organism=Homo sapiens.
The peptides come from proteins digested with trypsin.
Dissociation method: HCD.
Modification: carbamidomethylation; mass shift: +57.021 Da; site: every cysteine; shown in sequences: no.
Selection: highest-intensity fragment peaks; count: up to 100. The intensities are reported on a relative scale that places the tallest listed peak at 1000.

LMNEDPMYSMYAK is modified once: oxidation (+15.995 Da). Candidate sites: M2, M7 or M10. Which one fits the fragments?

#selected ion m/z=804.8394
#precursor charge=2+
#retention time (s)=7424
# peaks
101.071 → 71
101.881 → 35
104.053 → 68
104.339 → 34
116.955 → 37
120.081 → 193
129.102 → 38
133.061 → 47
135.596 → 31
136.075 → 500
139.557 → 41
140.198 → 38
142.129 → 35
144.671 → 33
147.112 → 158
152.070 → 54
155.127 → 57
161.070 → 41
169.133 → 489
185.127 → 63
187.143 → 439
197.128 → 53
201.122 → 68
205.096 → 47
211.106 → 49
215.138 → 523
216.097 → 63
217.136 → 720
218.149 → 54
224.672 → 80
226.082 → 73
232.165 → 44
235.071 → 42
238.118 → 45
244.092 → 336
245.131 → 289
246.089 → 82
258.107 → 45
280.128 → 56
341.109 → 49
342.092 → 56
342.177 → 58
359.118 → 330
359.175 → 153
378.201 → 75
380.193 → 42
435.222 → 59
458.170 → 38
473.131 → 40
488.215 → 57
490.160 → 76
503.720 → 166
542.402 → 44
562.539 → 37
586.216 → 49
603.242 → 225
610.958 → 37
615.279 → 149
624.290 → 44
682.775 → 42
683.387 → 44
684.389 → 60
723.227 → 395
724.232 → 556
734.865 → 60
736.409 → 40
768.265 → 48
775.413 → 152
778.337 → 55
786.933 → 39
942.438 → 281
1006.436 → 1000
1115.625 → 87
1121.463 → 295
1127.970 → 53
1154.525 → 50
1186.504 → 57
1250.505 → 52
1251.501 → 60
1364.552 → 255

Modified at M10: LMNEDPMYSM[Oxidation]YAK. Putting the modification on M10 matches y5 at 615.279 and y6 at 778.337; putting it on M7 does not. Looking at b2 at 245.131, y8 at 1006.436 and y9 at 1121.463, the match is with M10, not with M2.

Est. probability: 0.99
Matched peaks: 104.053 [imm M], 129.102 [y1-18], 136.075 [imm Y], 147.112 [y1], 201.122 [y2-17], 216.097 [internal NE-28], 217.136 [a2], 218.149 [y2], 226.082 [internal NE-18], 244.092 [internal NE], 245.131 [b2], 246.089 [internal MN], 341.109 [internal NED-18], 359.118 [internal NED], 359.175 [b3], 488.215 [b4], 490.160 [internal MNED], 503.720 [y8(2+)], 586.216 [b5-17], 603.242 [b5], 615.279 [y5], 682.775 [y11(2+)], 778.337 [y6], 942.438 [y8-64], 1006.436 [y8], 1121.463 [y9], 1186.504 [y10-64], 1250.505 [y10], 1251.501 [y10 M+1], 1364.552 [y11]